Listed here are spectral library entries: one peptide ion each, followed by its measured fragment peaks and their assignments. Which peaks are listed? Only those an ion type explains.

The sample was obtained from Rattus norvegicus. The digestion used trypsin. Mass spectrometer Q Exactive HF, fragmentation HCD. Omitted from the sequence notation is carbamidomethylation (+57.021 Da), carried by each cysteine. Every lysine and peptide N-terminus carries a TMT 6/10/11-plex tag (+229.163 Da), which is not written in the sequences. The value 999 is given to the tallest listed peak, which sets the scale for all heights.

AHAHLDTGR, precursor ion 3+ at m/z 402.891
110.072	861	immonium H
112.087	106	immonium R-NH3
158.093	105	y1-NH3
175.119	412	y1
219.637	29	b2(2+)
230.171	248	tag ion
273.213	148	a1
301.208	999	b1
323.686	32	b4(2+)
333.189	179	y3
346.166	53	int. HAH
349.686	45	y6(2+)
438.267	140	b2
448.216	105	y4
481.313	43	a3
509.307	153	b3
561.300	137	y5
ID confidence: 99%